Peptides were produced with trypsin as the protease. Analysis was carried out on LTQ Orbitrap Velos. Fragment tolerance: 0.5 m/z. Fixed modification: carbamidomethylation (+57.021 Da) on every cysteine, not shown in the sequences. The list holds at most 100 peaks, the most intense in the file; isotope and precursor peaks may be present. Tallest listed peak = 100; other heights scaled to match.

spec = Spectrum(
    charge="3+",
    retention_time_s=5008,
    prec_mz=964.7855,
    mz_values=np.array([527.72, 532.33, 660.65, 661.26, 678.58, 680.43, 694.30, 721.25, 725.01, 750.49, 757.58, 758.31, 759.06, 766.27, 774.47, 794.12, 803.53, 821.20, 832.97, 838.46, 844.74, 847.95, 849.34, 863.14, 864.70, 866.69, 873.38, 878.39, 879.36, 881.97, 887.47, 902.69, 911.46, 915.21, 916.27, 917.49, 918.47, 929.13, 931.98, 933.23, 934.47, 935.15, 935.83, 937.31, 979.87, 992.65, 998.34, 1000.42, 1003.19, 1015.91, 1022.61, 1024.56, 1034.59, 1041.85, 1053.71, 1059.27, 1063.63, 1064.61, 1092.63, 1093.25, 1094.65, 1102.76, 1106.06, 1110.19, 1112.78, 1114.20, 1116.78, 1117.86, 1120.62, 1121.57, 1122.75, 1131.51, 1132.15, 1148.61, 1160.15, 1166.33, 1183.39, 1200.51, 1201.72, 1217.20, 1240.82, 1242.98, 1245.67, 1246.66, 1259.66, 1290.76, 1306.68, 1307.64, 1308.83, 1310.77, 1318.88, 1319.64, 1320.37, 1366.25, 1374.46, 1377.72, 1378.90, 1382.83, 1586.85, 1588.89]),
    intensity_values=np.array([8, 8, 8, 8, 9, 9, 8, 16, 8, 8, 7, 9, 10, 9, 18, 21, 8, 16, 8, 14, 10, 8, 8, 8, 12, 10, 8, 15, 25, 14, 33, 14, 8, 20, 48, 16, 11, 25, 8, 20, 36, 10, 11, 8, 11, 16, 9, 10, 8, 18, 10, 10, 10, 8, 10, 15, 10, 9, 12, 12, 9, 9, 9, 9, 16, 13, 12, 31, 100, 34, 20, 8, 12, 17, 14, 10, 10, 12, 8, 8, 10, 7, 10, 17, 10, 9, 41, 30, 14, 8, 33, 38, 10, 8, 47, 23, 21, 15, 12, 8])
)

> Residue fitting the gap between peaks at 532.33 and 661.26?
The gap equals 128.93 and corresponds to glutamate (E), which has a residue mass of 129.04.

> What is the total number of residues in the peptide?
Length: 24 residues.

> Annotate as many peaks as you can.
mz,ion
774.47,y7
934.47,y8 +C
1063.63,y9 +E
1120.62,y10 +G
1306.68,y11 +W
1377.72,y12 +A
1116.78,y18++
1318.88,y22++
1382.83,y23++ +Q
532.33,b5
661.26,b6 +E
1586.85,b13
794.12,b13++
1117.86,b18++
757.58,y7-NH3
1064.61,y9 isotope
1121.57,y10 isotope
1307.64,y11 isotope
1378.90,y12 isotope

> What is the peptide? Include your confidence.
KQFGAECKYQFQAWGECDLNTALK (99%)